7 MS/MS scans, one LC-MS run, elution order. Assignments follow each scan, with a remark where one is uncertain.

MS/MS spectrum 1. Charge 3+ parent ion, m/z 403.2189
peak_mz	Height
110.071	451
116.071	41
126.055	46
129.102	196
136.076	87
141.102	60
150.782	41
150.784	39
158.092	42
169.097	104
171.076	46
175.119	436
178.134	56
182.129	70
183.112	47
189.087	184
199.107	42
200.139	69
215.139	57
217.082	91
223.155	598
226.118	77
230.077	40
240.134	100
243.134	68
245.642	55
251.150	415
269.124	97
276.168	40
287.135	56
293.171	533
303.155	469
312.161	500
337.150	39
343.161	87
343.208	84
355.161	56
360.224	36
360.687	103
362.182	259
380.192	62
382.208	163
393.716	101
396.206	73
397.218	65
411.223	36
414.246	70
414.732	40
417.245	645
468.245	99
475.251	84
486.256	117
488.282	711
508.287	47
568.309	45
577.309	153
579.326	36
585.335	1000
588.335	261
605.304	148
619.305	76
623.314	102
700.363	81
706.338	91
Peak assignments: y4 508.287 | y5 623.314 | y5^2 312.161 | y1-H2O 129.102 | y4-H2O^2 245.642 | y5-H2O 605.304 | y5-H2O^2 303.155 | precursor-H2O^3 397.218
Putative peptide: MLQLVDTLM(+15.99)K (prob. 60%); else another sequence or form (prob. 40%)

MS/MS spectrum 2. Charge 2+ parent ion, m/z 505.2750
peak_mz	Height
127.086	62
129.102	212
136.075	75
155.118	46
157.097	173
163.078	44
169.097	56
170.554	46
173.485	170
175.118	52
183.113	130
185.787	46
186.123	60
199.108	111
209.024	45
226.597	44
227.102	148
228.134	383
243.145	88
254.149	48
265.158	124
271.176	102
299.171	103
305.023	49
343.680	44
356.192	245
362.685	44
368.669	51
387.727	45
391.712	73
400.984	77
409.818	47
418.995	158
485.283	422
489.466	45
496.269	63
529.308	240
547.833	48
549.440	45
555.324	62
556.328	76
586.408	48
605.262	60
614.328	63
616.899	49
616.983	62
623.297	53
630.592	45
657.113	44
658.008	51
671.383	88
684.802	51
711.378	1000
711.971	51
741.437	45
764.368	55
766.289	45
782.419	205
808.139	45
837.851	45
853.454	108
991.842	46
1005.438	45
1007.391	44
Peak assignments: y1 175.118 | y5 485.283 | y5^2 243.145 | y6 614.328 | y7 711.378 | y7^2 356.192 | y8 782.419 | y8^2 391.712 | y9 853.454 | b2 157.097 | b3 228.134 | b4 299.171 | a2 129.102 | a4 271.176 | precursor-H2O^2 496.269 | internal-AP 169.097 | internal-PE-CO 199.108 | internal-PE 227.102
Putative peptide: GVAAPEPAAAR (prob. 99%)
Mods: none
Calculated monoisotopic mass: 1008.5352 Da
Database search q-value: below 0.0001
Protein match: Uncharacterized protein (CHLRE_05g230850v5, A0A2K3DRY6)
Order not shown by the fragments: G1-V2, P7-A10

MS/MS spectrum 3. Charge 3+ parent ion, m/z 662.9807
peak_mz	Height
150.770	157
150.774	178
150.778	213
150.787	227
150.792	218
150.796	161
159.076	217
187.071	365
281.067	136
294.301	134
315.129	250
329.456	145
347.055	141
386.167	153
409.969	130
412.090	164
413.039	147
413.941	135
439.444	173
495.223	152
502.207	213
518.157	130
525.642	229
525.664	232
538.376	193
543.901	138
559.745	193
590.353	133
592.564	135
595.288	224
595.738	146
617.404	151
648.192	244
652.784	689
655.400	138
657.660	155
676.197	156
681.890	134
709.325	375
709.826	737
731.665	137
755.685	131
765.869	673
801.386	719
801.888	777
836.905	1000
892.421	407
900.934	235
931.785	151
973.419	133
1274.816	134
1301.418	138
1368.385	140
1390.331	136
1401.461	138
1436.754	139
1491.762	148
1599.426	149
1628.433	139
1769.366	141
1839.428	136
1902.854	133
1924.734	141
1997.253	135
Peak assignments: y8^2 495.223 | y9^2 559.745 | y10^2 652.784 | y11^2 709.325 | y12^2 765.869 | y13^2 801.386 | y14^2 836.905 | y15^2 900.934 | b2 187.071 | b3 315.129 | b4 386.167 | y15-NH3^2 892.421 | a2 159.076 | y13^2 13C 801.888
Putative peptide: GEQAALIWEGNDENERR (prob. 99%)
Mods: none
Calculated monoisotopic mass: 1985.9191 Da
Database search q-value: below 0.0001
Protein match: Acetyl-coenzyme A synthetase (CHLRE_07g353450v5, A8JFR9)
Order not shown by the fragments: G1-E2, G10-R17

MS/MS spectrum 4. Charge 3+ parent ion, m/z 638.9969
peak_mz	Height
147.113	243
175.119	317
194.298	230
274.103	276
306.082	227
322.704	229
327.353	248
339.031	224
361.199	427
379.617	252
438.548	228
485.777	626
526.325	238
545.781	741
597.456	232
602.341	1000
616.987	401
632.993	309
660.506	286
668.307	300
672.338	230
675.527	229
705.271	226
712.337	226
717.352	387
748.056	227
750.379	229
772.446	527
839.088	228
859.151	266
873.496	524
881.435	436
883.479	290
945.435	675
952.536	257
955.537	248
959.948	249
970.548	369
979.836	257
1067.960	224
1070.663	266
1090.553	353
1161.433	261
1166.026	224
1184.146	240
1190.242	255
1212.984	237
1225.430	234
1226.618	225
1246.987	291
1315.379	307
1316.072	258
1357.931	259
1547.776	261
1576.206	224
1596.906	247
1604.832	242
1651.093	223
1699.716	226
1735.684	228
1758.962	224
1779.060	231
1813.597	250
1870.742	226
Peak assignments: y1 175.119 | y2 361.199 | y4 602.341 | y6 772.446 | y7 873.496 | y8 970.548 | y8^2 485.777 | b6 672.338 | b9 945.435 | y8-H2O 952.536 | y11-NH3 1226.618 | b9-CH4SO 881.435 | precursor-H2O^3 632.993 | internal-TGD 274.103
Putative peptide: KPDM(+15.99)LATGDPTGIQIWR (prob. 90%)
Mods: oxidation on M4
Calculated monoisotopic mass: 1913.9669 Da
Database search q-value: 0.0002
Protein match: FAP133 (DIC5, H6UI23)
Order not shown by the fragments: K1-A6, T7-D9, G12-I13, Q14-I15

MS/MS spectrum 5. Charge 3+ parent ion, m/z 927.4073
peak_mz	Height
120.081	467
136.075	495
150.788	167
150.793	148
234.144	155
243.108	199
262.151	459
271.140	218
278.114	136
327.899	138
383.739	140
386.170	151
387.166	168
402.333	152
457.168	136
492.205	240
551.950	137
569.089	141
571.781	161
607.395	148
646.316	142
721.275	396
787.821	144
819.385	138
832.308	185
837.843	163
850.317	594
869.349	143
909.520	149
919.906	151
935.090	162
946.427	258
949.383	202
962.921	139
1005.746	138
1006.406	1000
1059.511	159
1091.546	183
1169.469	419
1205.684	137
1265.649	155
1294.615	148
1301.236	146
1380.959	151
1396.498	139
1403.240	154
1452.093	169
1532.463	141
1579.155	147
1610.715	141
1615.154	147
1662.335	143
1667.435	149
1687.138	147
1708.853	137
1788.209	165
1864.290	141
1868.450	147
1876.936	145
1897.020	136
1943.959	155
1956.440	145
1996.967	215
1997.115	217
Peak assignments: y2 262.151 | y4 492.205 | y6 721.275 | y7 850.317 | y8 949.383 | y9 1006.406 | y10 1169.469 | y13^2 787.821 | b6 646.316 | b9 946.427 | b10 1059.511 | y7-H2O 832.308 | b4-H2O 387.166 | internal-NQ 243.108 | internal-YN 278.114 | F immonium 120.081 | Y immonium 136.075
Putative peptide: AFGEQLNDALFYNQYGVENDDDSR (prob. 90%)
Mods: none
Calculated monoisotopic mass: 2779.1998 Da
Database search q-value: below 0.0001
Protein match: Uncharacterized protein (CHLRE_16g657550v5, A0A2K3CTA4)
Order not shown by the fragments: A1-L6, N7-A9, Y12-Q14, N19-D20, S23-R24

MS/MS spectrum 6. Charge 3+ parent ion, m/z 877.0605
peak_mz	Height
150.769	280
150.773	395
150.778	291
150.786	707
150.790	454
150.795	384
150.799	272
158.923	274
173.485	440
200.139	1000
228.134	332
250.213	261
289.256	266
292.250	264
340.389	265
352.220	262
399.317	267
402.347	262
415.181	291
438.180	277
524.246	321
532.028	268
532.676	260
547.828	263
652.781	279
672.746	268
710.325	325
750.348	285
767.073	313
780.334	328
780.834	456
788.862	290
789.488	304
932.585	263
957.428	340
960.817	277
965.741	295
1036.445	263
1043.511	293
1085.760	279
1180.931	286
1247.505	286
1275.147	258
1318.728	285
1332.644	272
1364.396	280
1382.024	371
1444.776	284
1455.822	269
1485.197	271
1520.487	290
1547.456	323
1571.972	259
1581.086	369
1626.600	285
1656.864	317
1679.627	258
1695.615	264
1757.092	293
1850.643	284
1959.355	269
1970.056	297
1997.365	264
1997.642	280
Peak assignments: y4 524.246 | y5 710.325 | y9 1247.505 | y12^2 780.334 | b2 228.134 | b8 957.428 | y8-CH4SO 1036.445 | a2 200.139 | y12^2 13C 780.834
Putative peptide: NIEWDAVELPSQFM(+15.99)ENWAYDR (prob. 90%)
Mods: oxidation on M14
Calculated monoisotopic mass: 2628.1591 Da
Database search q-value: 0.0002
Protein match: oligopeptidase A (CHLRE_13g572900v5, A0A2K3CZT0)
Order not shown by the fragments: N1-I2, E3-E8, P10-Q12, F13-N16, A18-R21

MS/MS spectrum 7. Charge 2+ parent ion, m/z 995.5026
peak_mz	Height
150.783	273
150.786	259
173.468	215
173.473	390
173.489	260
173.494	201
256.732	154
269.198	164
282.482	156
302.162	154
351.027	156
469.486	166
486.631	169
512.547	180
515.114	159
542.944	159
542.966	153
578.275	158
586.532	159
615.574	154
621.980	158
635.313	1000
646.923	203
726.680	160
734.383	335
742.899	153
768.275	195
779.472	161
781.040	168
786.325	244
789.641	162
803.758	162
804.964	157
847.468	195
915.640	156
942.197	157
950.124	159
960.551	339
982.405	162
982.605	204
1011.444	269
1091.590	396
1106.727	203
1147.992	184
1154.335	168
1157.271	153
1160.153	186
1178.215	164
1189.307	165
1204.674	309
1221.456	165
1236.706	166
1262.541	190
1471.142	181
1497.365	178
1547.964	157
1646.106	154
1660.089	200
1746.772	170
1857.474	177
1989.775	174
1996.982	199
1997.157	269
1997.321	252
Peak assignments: y5 635.313 | y6 734.383 | y7 847.468 | y8 960.551 | y9 1091.590 | y10 1204.674 | b8 786.325
Putative peptide: TGTDPQDALMLLVPEAYR (prob. 90%)
Mods: none
Calculated monoisotopic mass: 1988.9877 Da
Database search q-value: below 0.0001
Protein match: glutamate synthase (ferredoxin) (CHLRE_12g514050v5, A0A2K3D3L7)
Order not shown by the fragments: T1-A8, P14-R18

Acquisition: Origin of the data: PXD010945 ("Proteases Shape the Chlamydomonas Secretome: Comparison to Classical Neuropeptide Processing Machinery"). This sample is of Chlamydomonas reinhardtii origin. The sample: material: soluble secretome of mating gametes; extract: SDS-PAGE gel slice, tryptic digest. For digestion, trypsin was used. Run on Orbitrap Fusion.